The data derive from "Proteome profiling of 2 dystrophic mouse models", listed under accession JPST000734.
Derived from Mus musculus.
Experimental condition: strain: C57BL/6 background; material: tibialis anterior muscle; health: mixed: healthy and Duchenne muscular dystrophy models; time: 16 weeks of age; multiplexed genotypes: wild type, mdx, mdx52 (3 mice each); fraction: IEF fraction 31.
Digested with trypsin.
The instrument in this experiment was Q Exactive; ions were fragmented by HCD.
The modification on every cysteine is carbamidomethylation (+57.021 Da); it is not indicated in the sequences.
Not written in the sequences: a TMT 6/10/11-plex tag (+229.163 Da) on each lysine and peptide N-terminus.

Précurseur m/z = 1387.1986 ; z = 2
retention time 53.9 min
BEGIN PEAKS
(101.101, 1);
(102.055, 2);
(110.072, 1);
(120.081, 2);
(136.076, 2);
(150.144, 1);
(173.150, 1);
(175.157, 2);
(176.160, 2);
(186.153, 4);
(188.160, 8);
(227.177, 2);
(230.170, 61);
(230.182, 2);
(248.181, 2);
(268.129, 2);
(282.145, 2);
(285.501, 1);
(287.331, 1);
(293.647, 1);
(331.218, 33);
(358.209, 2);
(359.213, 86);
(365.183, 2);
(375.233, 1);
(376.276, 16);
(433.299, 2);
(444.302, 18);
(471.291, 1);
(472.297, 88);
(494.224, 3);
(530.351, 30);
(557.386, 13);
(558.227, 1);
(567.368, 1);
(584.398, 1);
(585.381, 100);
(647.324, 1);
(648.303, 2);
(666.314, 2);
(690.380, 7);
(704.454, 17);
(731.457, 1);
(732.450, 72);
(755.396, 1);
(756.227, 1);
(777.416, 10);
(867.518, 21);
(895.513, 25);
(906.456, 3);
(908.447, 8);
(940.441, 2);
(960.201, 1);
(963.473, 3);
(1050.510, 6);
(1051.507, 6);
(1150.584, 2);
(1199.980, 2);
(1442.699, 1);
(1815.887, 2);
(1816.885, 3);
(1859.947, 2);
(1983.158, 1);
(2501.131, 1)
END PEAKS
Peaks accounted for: 376.28 -> y1 +K | 433.30 -> y2 +G | 530.35 -> y3 +P | 690.38 -> y4 +C | 777.42 -> y5 +S | 906.46 -> y6 +E | 963.47 -> y7 +G | 1050.51 -> y8 +S | 359.21 -> b1 +E | 472.30 -> b2 +L | 585.38 -> b3 +L | 732.45 -> b4 +F | 895.51 -> b5 +Y | 567.37 -> b3-H2O | 331.22 -> a1 | 444.30 -> a2 | 557.39 -> a3 | 704.45 -> a4 | 867.52 -> a5 | 227.18 -> int. LL | 282.15 -> int. PPS | 558.23 -> int. PPSM[+15.9949]E | 102.06 -> imm E | 120.08 -> imm F | 136.08 -> imm Y | 230.17 -> cleaved tag | 1051.51 -> y8 isotope
Peptide: ELLFYPPSM[+15.9949]EATVSGESCPGK (prob. 0.99)
Formula: C117[13C]8H195N25[15N]2O39S2
Theoretical neutral mass: 2772.3756 Da
Bonds covered: 13 of 20
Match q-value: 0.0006
Precursor neutral mass: 2772.383 Da
Stretches of unproven order: P6-V13